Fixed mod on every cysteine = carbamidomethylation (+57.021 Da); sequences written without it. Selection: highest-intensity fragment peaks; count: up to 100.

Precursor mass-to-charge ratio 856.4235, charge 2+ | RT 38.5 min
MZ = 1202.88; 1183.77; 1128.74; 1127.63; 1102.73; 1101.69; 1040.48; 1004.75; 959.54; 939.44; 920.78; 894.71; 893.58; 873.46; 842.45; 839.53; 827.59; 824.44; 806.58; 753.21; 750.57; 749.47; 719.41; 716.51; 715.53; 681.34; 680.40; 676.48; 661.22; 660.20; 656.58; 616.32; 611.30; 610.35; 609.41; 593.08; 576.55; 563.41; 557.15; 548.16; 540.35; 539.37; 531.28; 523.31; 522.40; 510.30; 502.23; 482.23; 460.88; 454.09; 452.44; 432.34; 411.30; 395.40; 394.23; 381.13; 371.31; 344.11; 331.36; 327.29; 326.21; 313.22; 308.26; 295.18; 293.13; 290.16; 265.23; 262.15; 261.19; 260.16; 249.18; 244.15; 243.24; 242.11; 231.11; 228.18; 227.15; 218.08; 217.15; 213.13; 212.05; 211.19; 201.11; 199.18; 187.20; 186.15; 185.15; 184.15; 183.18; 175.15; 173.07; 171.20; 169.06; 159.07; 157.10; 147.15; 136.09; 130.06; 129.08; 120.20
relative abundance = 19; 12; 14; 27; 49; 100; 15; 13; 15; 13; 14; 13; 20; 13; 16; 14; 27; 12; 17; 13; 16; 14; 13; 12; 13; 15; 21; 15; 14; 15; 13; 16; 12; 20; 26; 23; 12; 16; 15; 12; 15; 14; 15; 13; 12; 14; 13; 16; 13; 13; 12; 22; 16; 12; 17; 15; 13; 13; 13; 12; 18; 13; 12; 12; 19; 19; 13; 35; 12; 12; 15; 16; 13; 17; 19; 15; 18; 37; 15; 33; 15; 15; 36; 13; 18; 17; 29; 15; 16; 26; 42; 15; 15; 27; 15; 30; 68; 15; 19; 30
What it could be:
* GCYETPGGTIIMTAIK | confident
Error: +0.2 ppm; Bonds covered: 11 of 15; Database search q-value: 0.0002; Protein: Argininosuccinate synthase (argG, P57158); Position in protein: 275-290; Precursor neutral mass: 1710.832 Da; Residues whose order the peaks leave open: G1-C2, G7-I10
Peak identities: 1101.69 (y11+), 136.09 (immonium Y), 1102.73 (y11+ iso1), 218.08 (b2+), 147.15 (y1+), 432.34 (y4+), 680.40 (a6+), 129.08 (y1-H2O+), 1202.88 (y12+), 563.41 (y5+), 482.23 (a4+), 676.48 (y6+), 381.13 (b3+), 510.30 (b4+), 313.22 (y3-H2O+), 1004.75 (y10+), 331.36 (y3+), 260.16 (y2+)

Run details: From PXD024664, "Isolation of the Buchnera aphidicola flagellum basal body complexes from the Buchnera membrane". The sample material stems from Buchnera aphidicola str. APS (Acyrthosiphon pisum). Tests a procedure to isolate flagellum basal body complexes from the membrane of the aphid endosymbiont Buchnera aphidicola. Samples were taken at five successive purification steps (lysate, pH 10, first spin, third spin, final pellet) and analysed by proteomics to follow the enrichment of flagellum-related proteins. Sample details: strain: APS (symbiont of Acyrthosiphon pisum); material: Buchnera cells isolated from pea aphids; host: Acyrthosiphon pisum line LSR1, 4th instar. Digestion was done with trypsin. What were the spectra measured on? Orbitrap Fusion. Expect fragment mass errors of up to 0.5 m/z.